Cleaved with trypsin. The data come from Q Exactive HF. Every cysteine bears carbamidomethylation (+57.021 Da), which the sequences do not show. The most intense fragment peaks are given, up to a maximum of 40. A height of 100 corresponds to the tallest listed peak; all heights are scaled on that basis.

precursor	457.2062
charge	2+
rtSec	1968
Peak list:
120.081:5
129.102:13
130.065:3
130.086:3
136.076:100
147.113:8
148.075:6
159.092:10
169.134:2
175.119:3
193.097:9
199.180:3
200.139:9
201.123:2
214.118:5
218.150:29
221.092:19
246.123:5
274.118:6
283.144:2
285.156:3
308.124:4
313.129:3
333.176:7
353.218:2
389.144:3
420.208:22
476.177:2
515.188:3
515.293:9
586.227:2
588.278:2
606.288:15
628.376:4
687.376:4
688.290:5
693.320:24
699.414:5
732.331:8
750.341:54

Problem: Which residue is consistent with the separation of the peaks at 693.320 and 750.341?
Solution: Observed 57.021, residue mass 57.021, matched to glycine (G).

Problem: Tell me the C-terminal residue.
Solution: Lysine, symbol K.

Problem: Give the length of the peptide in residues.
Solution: It contains 8 residues.

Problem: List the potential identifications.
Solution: YGSWSN(deam)AK
Certainty: firm, 99%
Not ruled out: nothing close

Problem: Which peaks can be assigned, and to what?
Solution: y1-18 129.102, y1-17 130.086, imm. Y 136.076, y1 147.113, imm. W 159.092, a2 193.097, y2-18 200.139, y2-17 201.123, y2 218.150, b2 221.092, internal-SW-28 246.123, internal-SW 274.118, b3 308.124, y3 333.176, internal-WSN(deam) 389.144, y4 420.208, internal-SWSN(deam) 476.177, y5-18 588.278, y5 606.288, y6 693.320, y7-18 732.331, y7 750.341

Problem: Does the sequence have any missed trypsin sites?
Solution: There are none.

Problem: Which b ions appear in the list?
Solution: b2 and b3.

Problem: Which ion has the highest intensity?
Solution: m/z 136.076 represents imm. Y, namely the immonium ion of tyrosine.

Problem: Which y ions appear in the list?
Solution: y1, y2, y3, y4, y5, y6 and y7.